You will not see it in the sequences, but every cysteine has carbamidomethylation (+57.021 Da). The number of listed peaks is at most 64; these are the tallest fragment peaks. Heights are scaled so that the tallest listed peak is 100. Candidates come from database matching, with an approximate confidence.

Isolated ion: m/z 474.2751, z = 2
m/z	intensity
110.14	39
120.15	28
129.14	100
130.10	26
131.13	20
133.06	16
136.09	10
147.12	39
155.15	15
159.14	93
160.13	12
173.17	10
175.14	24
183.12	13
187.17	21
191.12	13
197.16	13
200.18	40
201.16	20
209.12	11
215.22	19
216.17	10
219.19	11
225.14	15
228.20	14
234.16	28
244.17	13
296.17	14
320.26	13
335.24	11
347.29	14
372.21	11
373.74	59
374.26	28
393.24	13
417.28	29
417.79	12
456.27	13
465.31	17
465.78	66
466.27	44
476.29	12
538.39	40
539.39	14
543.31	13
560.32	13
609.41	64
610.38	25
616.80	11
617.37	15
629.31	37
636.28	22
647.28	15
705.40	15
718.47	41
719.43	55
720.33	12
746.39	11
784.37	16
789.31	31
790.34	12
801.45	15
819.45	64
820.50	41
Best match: KTLEELSK (very high, 99%)
Modifications: none; Precursor mass error: +2.3 ppm; Bond coverage: 6 of 7; Taxon: Nitrosopumilus maritimus; Neutral mass: 946.536 Da
Fragment matches: y1 at 147.12, y2 at 234.16, y3 at 347.29, y4 at 476.29, y6 at 718.47, y7 at 819.45, b7 at 801.45, y1-H2O at 129.14, b7-NH3 at 784.37, precursor-H2O 2+ at 465.31, y7 M+1 at 820.50

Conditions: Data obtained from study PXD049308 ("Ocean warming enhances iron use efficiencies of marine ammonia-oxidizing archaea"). The biological source of the sample is Nitrosopumilus maritimus SCM1. Recorded for this sample: strain: SCM1; material: whole cells; medium: trace metal clean medium with 1 mM ammonia. Enzyme used for proteolysis: trypsin. MS instrument: Orbitrap Fusion. Expect fragment mass errors of up to 0.5 m/z.